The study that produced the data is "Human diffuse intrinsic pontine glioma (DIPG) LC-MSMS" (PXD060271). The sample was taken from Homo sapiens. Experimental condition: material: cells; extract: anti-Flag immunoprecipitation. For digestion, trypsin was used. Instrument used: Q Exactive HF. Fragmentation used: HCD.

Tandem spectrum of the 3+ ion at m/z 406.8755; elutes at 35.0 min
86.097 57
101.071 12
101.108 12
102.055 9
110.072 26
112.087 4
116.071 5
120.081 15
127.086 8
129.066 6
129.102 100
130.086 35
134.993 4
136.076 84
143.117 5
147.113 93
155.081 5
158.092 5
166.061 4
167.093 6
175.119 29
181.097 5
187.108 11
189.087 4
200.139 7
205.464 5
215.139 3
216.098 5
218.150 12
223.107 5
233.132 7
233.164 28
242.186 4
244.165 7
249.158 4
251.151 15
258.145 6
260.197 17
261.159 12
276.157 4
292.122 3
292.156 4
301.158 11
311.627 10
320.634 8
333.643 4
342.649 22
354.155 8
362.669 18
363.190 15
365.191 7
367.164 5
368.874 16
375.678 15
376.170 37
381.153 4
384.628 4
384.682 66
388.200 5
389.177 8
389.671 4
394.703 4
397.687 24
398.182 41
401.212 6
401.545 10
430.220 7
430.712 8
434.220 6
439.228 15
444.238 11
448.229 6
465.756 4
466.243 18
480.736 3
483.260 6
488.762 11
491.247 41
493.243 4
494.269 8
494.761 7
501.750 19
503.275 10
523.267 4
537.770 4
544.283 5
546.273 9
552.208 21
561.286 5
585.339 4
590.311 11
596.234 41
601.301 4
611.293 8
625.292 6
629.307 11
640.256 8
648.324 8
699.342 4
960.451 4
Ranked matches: {"LHNTYVGASEK": 0.99}
PTMs: none; Share of listed intensity explained: 46%; Cleavages seen: 9 of 10; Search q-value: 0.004; From protein: Tyrosine-protein phosphatase non-receptor type 13 (PTPN13, Q12923); Residues: 750-760; Residues the ladder does not order: L1-H2
Explained peaks:
y1-H2O	129.102
y1	147.113
imm Y	136.076
b7-NH3++	384.682
imm L/I	86.097
y5	491.247
y1-NH3	130.086
imm H	110.072
b4	466.243
b2	251.151
y3	363.190
imm K	101.108
y6	590.311
b5	629.307
imm E	102.055
b5-H2O	611.293
b3	365.191
y2-H2O	258.145
b4-H2O	448.229
y4	434.220
internal-GAS	216.098
y2	276.157